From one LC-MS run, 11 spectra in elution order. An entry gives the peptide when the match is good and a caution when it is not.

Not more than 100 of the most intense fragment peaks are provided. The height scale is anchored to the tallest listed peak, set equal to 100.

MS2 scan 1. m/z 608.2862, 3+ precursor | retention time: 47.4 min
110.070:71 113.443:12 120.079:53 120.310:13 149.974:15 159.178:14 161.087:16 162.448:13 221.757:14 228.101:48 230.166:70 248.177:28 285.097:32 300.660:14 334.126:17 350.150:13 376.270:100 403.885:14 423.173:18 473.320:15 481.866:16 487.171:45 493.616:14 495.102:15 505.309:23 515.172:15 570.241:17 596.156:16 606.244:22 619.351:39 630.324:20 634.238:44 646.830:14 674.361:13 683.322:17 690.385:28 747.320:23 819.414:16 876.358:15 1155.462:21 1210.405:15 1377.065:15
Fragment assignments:
376.270,y1 +K[TMT6plex]
505.309,y2 +E
619.351,y3 +N
690.385,y4 +A
285.097,b2 +HM[Oxidation]
487.171,b4 +MA
634.238,b5 +F
747.320,b6 +I
876.358,b7 +E
423.173,b4-CH4SO
570.241,b5-CH4SO
683.322,b6-CH4SO
606.244,a5
350.150,int MAF
110.070,Imm-H
120.079,Imm-F
230.166,cleaved tag
Peptide candidates:
1. HM[Oxidation]MAFIEQEANEK[TMT6plex] [good]
Modified residues: oxidation on M2 and a TMT 6/10/11-plex tag on K13
Chemical formula: C75[13C]4H124N19[15N]O25S2
Order not shown by the fragments: H1-M2, M3-A4, Q8-E9

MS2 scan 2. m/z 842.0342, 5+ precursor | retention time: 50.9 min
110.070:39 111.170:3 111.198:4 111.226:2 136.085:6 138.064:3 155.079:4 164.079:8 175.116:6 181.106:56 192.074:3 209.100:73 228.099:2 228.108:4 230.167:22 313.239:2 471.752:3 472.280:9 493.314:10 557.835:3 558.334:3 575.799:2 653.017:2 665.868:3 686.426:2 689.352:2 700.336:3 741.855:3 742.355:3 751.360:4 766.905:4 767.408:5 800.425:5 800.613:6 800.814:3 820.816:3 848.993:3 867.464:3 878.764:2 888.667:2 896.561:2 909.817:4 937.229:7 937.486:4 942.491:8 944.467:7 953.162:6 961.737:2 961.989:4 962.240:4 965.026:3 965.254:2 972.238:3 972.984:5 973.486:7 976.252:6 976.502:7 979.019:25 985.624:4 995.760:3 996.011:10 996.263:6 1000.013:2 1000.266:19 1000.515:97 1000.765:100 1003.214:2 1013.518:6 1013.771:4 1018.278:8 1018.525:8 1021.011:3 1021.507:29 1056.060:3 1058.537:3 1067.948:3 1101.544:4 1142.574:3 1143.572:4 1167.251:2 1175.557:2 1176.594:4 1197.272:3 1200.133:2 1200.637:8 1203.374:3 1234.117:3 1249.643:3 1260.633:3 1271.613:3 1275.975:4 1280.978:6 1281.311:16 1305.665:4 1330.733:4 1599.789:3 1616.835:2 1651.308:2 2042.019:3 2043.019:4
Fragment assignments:
175.116,y1 +R
472.280,y4 +PLS
985.624,y7 +GK[TMT6plex]V
493.314,y7++
557.835,y8++ +E
1330.733,y10 +SE
665.868,y10++
766.905,y12++ +AM
944.467,y15++ +PEE
972.984,y16++ +G
2042.019,y17 +P
1021.507,y17++
1200.133,y18++ +K[TMT6plex]
800.425,y18+++
909.817,y21+++ +QTV
209.100,b2 +HA
575.799,b9++
1018.525,b8-NH3
181.106,a2
686.426,int QTVK[TMT6plex]
689.352,int SK[TMT6plex]ED
110.070,Imm-H
230.167,cleaved tag
558.334,y8++ M+1
767.408,y12++ M+1
973.486,y16++ M+1
2043.019,y17 M+1
Peptide candidates:
1. HAPGVSK[TMT6plex]EDAEEQTVK[TMT6plex]PGPEEAMSEEGK[TMT6plex]VPLSR [good]
Modified residues: a TMT 6/10/11-plex tag on K7, a TMT 6/10/11-plex tag on K16 and a TMT 6/10/11-plex tag on K28
Chemical formula: C172[13C]12H300N45[15N]3O61S
Order not shown by the fragments: H1-A2, P3-D9, A10-E12, Q13-V15, P19-E21, A22-M23, S24-E25, G27-V29, P30-S32

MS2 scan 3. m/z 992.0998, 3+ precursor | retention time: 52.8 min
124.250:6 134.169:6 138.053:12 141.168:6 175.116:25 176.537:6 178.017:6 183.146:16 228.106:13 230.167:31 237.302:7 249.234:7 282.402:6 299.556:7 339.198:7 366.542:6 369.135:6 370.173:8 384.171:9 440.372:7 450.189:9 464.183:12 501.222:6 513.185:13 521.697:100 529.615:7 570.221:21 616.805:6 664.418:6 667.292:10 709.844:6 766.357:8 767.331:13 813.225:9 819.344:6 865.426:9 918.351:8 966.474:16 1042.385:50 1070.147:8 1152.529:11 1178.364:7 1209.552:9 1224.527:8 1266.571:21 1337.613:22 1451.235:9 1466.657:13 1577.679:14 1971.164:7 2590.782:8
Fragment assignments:
175.116,y1 +R
667.292,y5
766.357,y6 +V
865.426,y7 +V
966.474,y8 +T
1152.529,y10 +GE
1209.552,y11 +G
1266.571,y12 +G
1337.613,y13 +A
1466.657,y14 +E
767.331,b5
384.171,b5++
464.183,b6++ +C[Carbamidomethyl]
1042.385,b7 +D
521.697,b7++
570.221,b8++ +P
819.344,b12++
1577.679,y15-NH3
513.185,b7-NH3++
339.198,int PIQ
230.167,cleaved tag
Peptide candidates:
1. [TMT6plex]-S[Dehydrated]C[Carbamidomethyl]HGNC[Carbamidomethyl]DPIQQEAGGGETVVTFEDR [good]
Modified residues: a TMT 6/10/11-plex tag on the N-terminus, dehydration on S1, carbamidomethylation on C2 and carbamidomethylation on C6
Chemical formula: C119[13C]4H189N36[15N]O45S2
Order not shown by the fragments: S1-N5, I9-Q11, G16-E17, T21-D24

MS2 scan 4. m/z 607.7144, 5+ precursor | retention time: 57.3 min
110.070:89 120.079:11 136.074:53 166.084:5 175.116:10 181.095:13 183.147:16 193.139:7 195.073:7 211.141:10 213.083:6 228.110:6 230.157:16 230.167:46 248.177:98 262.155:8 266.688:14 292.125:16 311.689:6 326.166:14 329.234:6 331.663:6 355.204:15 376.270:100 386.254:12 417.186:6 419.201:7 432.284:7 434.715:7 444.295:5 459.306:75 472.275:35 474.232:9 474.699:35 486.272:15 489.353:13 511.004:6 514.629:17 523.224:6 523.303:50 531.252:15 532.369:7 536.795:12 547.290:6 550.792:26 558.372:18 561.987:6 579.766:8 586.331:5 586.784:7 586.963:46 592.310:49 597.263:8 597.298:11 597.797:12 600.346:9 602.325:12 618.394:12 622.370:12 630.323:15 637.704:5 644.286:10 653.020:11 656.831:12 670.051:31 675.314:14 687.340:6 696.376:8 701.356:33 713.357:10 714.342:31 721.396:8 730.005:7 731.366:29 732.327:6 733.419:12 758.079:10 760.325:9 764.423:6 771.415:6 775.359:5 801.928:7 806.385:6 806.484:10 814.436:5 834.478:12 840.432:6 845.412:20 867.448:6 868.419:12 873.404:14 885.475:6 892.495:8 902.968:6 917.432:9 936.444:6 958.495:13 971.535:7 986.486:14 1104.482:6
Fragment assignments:
376.270,y1 +K[TMT6plex]
523.303,y2 +M[Oxidation]
262.155,y2++
622.370,y3 +V
311.689,y3++
721.396,b4
834.478,b5 +I
971.535,b6 +H
486.272,b6++
550.792,b7++ +E
592.310,b8++ +T[Dehydrated]
656.831,b9++ +E
714.342,b10++ +D
675.314,b15+++
459.306,y2-CH4SO
230.157,y2-CH4SO++
558.372,y3-CH4SO
806.484,a5
547.290,int NRYL
597.263,int PNDNR
760.325,int PNDNRY
110.070,Imm-H
136.074,Imm-Y
230.167,cleaved tag
Peptide candidates:
1. [TMT6plex]-YQLSIHET[Dehydrated]EDPNDNRYLLVM[Oxidation]K[TMT6plex] [fair]
2. [TMT6plex]-YQLSIHETE[Dehydrated]DPNDNRYLLVM[Oxidation]K[TMT6plex] [speculative]

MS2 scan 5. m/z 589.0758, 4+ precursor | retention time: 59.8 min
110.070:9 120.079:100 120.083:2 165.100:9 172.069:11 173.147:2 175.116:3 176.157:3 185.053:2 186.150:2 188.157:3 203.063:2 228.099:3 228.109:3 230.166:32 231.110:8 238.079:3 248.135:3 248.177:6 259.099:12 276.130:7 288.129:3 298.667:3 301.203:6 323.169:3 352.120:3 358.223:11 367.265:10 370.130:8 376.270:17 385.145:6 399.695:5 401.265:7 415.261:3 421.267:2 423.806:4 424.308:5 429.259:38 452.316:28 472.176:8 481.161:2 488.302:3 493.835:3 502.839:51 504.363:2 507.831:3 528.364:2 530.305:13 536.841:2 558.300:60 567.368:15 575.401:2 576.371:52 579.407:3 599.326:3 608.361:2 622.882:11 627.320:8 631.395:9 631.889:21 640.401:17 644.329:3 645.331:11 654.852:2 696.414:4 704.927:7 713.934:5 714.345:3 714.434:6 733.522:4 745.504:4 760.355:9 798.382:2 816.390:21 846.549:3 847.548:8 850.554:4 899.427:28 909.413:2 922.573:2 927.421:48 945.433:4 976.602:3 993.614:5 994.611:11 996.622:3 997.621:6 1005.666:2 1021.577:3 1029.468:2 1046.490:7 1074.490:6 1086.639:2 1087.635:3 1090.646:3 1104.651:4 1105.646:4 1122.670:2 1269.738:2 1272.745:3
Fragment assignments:
376.270,y1 +K[TMT6plex]
733.522,y2 +K[TMT6plex]
367.265,y2++
423.806,y3++ +I
452.316,y4++ +G
493.835,y5++ +T[Dehydrated]
567.368,y6++ +F
631.395,y7++ +Q
421.267,y7+++
704.927,y8++ +F
599.326,y12+++
301.203,b1 +[TMT6plex]-A
358.223,b2 +G
429.259,b3 +A
558.300,b4 +E
645.331,b5 +S
760.355,b6 +D
945.433,b8 +GQ
622.882,y7-NH3++
696.414,y8-NH3++
627.320,b5-H2O
927.421,b8-H2O
1074.490,b9-H2O
401.265,a3
530.305,a4
185.053,int SD-H2O
203.063,int SD
231.110,int FT[Dehydrated]
248.135,int QF-CO
276.130,int QF
288.129,int FT[Dehydrated]G
528.364,int GIK[TMT6plex]
120.079,Imm-F
230.166,cleaved tag
Peptide candidates:
1. [TMT6plex]-AGAESDGQFQFT[Dehydrated]GIK[TMT6plex]K[TMT6plex] [speculative]
2. [TMT6plex]-AGAESD[Dehydrated]GQFQFTGIK[TMT6plex]K[TMT6plex] [speculative]

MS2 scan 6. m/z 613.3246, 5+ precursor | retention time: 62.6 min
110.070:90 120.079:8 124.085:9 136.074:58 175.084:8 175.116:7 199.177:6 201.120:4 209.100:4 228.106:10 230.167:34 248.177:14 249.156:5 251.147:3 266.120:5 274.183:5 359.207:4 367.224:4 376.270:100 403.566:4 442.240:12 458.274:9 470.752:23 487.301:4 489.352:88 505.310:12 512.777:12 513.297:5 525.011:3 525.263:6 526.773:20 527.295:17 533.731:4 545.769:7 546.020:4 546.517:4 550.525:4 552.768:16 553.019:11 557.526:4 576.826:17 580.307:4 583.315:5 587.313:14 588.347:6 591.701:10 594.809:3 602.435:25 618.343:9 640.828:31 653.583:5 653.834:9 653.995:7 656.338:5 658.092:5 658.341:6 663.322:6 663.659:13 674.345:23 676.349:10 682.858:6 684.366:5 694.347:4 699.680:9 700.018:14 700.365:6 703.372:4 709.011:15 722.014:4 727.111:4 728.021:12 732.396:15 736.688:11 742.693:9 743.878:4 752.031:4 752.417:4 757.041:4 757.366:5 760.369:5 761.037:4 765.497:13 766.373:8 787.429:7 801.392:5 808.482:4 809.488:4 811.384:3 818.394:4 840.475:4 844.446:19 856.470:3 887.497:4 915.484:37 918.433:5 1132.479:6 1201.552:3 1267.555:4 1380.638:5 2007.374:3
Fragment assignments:
376.270,y1 +K[TMT6plex]
489.352,y2 +I
602.435,y3 +L
765.497,y4 +Y
359.207,b1 +[TMT6plex]-E
458.274,b2 +V
587.313,b3 +E
674.345,b4 +S
787.429,b5 +I
844.446,b6 +G
915.484,b7 +A
526.773,b8++ +H
583.315,b9++ +L
640.828,b10++ +N[Deamidated]
676.349,b11++ +A
801.392,b13++ +YS
663.322,b16+++ +TRE
709.011,b17+++ +H
742.693,b18+++ +T
766.373,b19+++ +A
656.338,b4-H2O
201.120,int SI
209.100,int AH
251.147,int HL
266.120,int GAH
110.070,Imm-H
136.074,Imm-Y
230.167,cleaved tag
663.659,b16+++ M+1
Peptide candidates:
1. [TMT6plex]-EVESIGAHLN[Deamidated]AYSTREHTAYLIK[TMT6plex] picked at isotope +1 [good]
Modified residues: a TMT 6/10/11-plex tag on the N-terminus, deamidation on N10 and a TMT 6/10/11-plex tag on K23
Chemical formula: C131[13C]8H219N33[15N]2O42
Order not shown by the fragments: Y12-S13, T14-E16

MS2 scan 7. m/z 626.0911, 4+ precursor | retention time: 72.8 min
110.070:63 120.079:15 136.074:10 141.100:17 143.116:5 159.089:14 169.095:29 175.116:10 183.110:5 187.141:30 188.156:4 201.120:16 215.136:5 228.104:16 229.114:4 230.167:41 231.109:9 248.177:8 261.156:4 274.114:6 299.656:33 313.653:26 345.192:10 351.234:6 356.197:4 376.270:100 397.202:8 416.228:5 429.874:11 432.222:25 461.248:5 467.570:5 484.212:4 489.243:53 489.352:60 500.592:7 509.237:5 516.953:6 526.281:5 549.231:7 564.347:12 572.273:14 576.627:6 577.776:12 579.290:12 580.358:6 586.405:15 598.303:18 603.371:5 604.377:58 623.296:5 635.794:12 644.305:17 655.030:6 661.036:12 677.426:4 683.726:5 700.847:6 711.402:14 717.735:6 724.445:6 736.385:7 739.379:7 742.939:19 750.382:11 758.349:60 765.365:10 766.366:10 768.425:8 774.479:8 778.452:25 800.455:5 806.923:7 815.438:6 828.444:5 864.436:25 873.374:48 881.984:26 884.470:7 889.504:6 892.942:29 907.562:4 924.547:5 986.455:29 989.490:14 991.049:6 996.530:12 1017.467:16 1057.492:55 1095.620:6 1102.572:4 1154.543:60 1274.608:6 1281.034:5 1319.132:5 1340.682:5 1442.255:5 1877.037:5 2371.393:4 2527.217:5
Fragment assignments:
376.270,y1 +K[TMT6plex]
489.352,y2 +L
604.377,y3 +D
774.479,y5 +GI
889.504,y6 +N[Deamidated]
742.939,y11++
800.455,y12++ +D
881.984,y13++ +Y
432.222,b2 +[TMT6plex]-SN[Deamidated]
489.243,b3 +G
313.653,b4++ +H
739.379,b5 +I
1017.467,b7 +YD
509.237,b7++
644.305,b9++ +NR
429.874,b9+++
700.847,b10++ +I
467.570,b10+++
750.382,b11++ +V
500.592,b11+++
806.923,b12++ +L
864.436,b13++ +N[Deamidated]
576.627,b13+++
892.942,b14++ +G
635.794,b9-NH3++
461.248,a3
549.231,int YDNR
110.070,Imm-H
136.074,Imm-Y
230.167,cleaved tag
Peptide candidates:
1. [TMT6plex]-SN[Deamidated]GHIYDNRIVLN[Deamidated]GIDLK[TMT6plex] [firm]
Modified residues: a TMT 6/10/11-plex tag on the N-terminus, deamidation on N2, deamidation on N13 and a TMT 6/10/11-plex tag on K18
Chemical formula: C105[13C]8H183N27[15N]2O34
Order not shown by the fragments: S1-N2, N8-R9

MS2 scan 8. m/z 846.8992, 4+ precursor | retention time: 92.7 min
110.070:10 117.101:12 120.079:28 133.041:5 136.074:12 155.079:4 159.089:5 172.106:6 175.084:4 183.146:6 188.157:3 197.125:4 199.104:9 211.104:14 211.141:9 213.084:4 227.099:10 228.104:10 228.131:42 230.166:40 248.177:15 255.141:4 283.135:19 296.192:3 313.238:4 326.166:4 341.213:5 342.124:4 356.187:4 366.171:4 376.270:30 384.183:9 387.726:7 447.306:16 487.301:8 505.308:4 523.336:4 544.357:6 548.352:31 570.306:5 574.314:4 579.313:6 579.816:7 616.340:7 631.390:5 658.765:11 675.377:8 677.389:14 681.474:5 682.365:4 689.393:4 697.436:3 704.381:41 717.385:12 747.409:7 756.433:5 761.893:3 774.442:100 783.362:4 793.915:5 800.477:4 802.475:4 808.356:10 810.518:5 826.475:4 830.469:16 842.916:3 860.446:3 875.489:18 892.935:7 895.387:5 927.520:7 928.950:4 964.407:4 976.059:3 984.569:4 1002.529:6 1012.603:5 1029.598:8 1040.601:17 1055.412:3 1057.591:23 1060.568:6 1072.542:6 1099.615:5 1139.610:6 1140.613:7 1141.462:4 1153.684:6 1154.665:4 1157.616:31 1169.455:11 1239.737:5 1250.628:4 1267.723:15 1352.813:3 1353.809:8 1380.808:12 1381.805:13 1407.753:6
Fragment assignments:
376.270,y1 +K[TMT6plex]
523.336,y2 +F
1407.753,y10
704.381,y10++
761.893,y11++ +D
892.935,y13++ +MM
808.356,b5
895.387,b6 +S
1055.412,b7 +C[Carbamidomethyl]
1169.455,b8 +N
1141.462,a8
120.079,Imm-F
133.041,Imm-C(cam)
230.166,cleaved tag
Peptide candidates:
1. [TMT6plex]-SC[Carbamidomethyl]TTESC[Carbamidomethyl]NFVLAMMDPTTTAEQRFK[TMT6plex] picked at isotope +1 [good]
Modified residues: a TMT 6/10/11-plex tag on the N-terminus, carbamidomethylation on C2, carbamidomethylation on C7 and a TMT 6/10/11-plex tag on K25
Chemical formula: C137[13C]8H233N35[15N]2O47S4
Order not shown by the fragments: S1-E5, F9-A12, P16-R23

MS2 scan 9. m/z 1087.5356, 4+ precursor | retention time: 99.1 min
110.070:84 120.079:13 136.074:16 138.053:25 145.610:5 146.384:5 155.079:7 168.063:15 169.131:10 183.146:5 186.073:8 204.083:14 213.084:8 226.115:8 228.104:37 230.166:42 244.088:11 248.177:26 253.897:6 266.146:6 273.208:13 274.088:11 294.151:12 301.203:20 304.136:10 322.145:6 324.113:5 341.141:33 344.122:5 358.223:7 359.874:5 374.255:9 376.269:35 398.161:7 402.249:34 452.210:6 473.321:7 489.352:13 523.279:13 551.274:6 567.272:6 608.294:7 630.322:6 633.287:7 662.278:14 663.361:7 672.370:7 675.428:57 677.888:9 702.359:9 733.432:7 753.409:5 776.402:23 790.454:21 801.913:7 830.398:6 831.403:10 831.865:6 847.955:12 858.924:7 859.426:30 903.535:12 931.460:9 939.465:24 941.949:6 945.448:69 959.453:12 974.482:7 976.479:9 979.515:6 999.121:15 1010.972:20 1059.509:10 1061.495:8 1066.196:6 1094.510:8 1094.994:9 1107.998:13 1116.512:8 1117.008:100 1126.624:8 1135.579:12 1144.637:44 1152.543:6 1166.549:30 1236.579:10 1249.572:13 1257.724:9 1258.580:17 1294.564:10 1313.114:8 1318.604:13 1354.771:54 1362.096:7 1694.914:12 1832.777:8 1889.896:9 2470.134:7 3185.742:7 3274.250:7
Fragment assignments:
376.269,y1 +K[TMT6plex]
489.352,y2 +L
675.428,y3 +W
790.454,y4 +D
903.535,y5 +L
1144.637,y8 +GPS
1257.724,y9 +L
1354.771,y10 +P
677.888,y10++
1694.914,y13 +PQD
847.955,y13++
301.203,b1 +[TMT6plex]-A
402.249,b2 +T
776.402,b5 +PYN
939.465,b6 +Y
1135.579,b8 +PV
801.913,b12++
859.426,b13++ +D
1889.896,b15 +GN[Deamidated]
945.448,b15++
1010.972,b16++ +M
1117.008,b18++ +PD
1166.549,b19++ +V
1258.580,b21++ +PS
1126.624,y8-H2O
1107.998,b18-H2O++
1249.572,b21-H2O++
1318.604,b22-NH3++
273.208,a1
374.255,a2
155.079,int GP
213.084,int PD
226.115,int PQ
244.088,int QD
304.136,int PSH-H2O
322.145,int PSH
341.141,int PQD
344.122,int N[Deamidated]MP
551.274,int PQDPL
608.294,int PQDPLG
633.287,int PDVPSH
662.278,int PSHPQD
110.070,Imm-H
136.074,Imm-Y
230.166,cleaved tag
Peptide candidates:
1. [TMT6plex]-ATPYNYPVPVRDDGN[Deamidated]MPDVPSHPQDPLGPSLDWLK[TMT6plex] [firm]
Modified residues: a TMT 6/10/11-plex tag on the N-terminus, deamidation on N15 and a TMT 6/10/11-plex tag on K35
Chemical formula: C191[13C]8H298N46[15N]2O59S
Order not shown by the fragments: P3-N5, P7-V8, P9-D12, G14-N15, P17-D18, P20-S21, P23-D25, G28-S30

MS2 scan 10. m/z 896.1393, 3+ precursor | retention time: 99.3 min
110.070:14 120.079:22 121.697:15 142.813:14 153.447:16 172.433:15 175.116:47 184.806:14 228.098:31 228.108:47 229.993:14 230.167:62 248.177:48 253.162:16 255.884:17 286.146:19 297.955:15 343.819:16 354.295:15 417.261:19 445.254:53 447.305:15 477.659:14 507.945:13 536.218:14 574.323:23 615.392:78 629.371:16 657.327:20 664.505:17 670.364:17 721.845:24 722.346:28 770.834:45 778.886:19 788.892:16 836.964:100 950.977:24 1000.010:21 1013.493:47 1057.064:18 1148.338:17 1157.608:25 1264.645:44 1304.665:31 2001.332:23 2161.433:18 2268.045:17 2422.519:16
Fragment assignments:
175.116,y1 +R
574.323,y5
1157.608,y10
1304.665,y11 +F
836.964,y14++ +IRV
445.254,b3 +[TMT6plex]-AGS
670.364,b5 +PQ
1013.493,b8 +LDD
1000.010,b16++
286.146,y2-NH3
417.261,a3
120.079,Imm-F
230.167,cleaved tag
Peptide candidates:
1. [TMT6plex]-AGSPQLDDIRVFQNEVLGTLQR picked at isotope +1 [good]
Modified residues: a TMT 6/10/11-plex tag on the N-terminus
Chemical formula: C114[13C]4H194N33[15N]O37
Order not shown by the fragments: A1-S3, P4-Q5, L6-D8, I9-V11, Q13-V16, G18-Q21

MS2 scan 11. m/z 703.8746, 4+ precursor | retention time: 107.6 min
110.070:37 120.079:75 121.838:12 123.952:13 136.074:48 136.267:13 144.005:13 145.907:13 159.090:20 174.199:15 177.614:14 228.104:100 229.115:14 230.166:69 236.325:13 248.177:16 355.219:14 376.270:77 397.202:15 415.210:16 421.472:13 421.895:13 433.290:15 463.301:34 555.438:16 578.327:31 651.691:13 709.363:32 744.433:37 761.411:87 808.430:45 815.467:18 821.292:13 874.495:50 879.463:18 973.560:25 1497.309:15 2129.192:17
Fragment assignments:
376.270,y1 +K[TMT6plex]
463.301,y2 +S
578.327,y3 +N[Deamidated]
709.363,y4 +M
808.430,y5 +V
879.463,y6 +A
761.411,b5
874.495,b6 +L
973.560,b7 +V
229.115,int DL
136.074,Imm-Y
230.166,cleaved tag
Peptide candidates:
1. [TMT6plex]-TTLTDLVPGTEYGVGISAVMN[Deamidated]SK[TMT6plex] [good]
Modified residues: a TMT 6/10/11-plex tag on the N-terminus, deamidation on N21 and a TMT 6/10/11-plex tag on K23
Chemical formula: C118[13C]8H208N26[15N]2O41S
Order not shown by the fragments: T1-D5, P8-S17

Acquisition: organism=Mus musculus. The study tests whether sitagliptin, an antidiabetic drug, reduces L-dopa-induced dyskinesia in a mouse model of Parkinson's disease made by unilateral 6-OHDA lesion. Lesioned mice received L-dopa with vehicle or with sitagliptin for 11 days, and striatal proteomes were compared by TMT 11-plex labelling with high-pH fractionation. The sample: run type: fraction series; material: striatum; mixed conditions: vehicle + L-dopa and sitagliptin + L-dopa; fraction: fraction 09. The proteins underwent trypsin digestion. Spectra were recorded on Orbitrap Exploris 240 using HCD fragmentation.